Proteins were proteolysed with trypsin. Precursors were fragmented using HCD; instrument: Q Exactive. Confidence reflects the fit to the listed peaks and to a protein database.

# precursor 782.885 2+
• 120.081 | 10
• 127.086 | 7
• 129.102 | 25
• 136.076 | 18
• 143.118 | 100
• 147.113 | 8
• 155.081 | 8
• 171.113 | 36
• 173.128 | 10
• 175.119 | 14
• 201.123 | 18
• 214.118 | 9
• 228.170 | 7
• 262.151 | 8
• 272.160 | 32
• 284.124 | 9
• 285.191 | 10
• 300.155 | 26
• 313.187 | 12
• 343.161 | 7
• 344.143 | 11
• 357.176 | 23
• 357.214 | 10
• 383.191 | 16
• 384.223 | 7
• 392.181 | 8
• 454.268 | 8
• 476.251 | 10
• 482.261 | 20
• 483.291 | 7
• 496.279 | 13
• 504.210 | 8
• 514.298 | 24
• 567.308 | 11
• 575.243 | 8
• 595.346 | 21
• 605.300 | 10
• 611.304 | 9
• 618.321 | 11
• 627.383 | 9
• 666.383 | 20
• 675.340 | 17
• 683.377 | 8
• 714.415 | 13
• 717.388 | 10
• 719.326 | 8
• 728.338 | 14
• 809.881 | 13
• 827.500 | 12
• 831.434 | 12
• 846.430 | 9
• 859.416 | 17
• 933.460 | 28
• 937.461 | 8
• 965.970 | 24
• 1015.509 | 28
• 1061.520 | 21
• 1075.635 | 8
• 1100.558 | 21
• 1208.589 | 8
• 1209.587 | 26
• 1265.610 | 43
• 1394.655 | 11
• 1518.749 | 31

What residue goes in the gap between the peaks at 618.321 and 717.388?
Subtraction gives 99.067, which matches the residue mass of valine (V) (99.068).

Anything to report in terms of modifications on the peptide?
Yes. To be listed: carbamidomethylation on the N-terminus.

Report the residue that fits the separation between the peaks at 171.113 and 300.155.
Gap of 129.042 observed, consistent with residue mass 129.043 for glutamate (E).

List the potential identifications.
(cam)-LEGFQSEVEQVSR (0.85); else something else (0.15)

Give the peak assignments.
175.119 [y1 +R]; 262.151 [y2 +S]; 618.321 [y5 +EQV]; 717.388 [y6 +V]; 846.430 [y7 +E]; 933.460 [y8 +S]; 1061.520 [y9 +Q]; 1208.589 [y10 +F]; 1265.610 [y11 +G]; 1394.655 [y12 +E]; 171.113 [b1 +(cam)-L]; 300.155 [b2 +E]; 357.176 [b3 +G]; 143.118 [a1]; 272.160 [a2]; 120.081 [imm. F]

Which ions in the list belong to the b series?
b1, b2 and b3.

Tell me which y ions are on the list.
y1, y2, y5, y6, y7, y8, y9, y10, y11 and y12.

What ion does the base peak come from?
At m/z 143.118: a1, corresponding to the first residue (L), charge 1+, minus CO.

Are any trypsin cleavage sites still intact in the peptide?
Count: 0.